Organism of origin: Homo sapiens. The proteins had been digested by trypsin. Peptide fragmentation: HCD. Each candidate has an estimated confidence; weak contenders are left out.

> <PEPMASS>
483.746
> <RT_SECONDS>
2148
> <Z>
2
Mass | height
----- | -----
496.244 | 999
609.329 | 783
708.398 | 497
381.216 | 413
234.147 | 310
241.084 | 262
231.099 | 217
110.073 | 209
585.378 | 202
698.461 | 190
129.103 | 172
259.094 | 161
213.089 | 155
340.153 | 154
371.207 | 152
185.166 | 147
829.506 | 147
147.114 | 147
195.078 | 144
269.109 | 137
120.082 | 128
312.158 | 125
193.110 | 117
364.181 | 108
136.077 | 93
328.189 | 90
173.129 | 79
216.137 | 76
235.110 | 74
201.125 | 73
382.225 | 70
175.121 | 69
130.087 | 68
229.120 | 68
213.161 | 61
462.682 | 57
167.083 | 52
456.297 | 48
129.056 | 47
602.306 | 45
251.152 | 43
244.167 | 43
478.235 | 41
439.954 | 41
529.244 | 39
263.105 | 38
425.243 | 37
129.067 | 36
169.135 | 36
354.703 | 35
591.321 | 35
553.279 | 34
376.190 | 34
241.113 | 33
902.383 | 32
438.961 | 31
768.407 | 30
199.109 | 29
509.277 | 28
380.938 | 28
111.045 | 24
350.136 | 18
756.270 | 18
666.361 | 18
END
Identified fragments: [(120.082, "F immonium"), (129.103, "y1-H2O"), (130.087, "y1-NH3"), (147.114, "y1"), (185.166, "VI-CO internal"), (201.125, "EV-CO internal"), (213.161, "VI internal"), (216.137, "y2-H2O"), (229.120, "EV internal"), (231.099, "a2"), (234.147, "y2"), (235.110, "FS internal"), (241.084, "b2-H2O"), (259.094, "b2"), (263.105, "DF internal"), (328.189, "VID internal"), (340.153, "b3-H2O"), (350.136, "DFS internal"), (354.703, "y6++"), (376.190, "IDF internal"), (381.216, "y3"), (478.235, "y4-H2O"), (496.244, "y4"), (591.321, "y5-H2O"), (609.329, "y5"), (708.398, "y6")]
First choice: EEVIDFSK
Chance of being right: 99%
Lower-ranked matches: -
Chemical formula: C43H67N9O16
Intensity explained: 64%
Backbone bonds with an ion: 6 of 7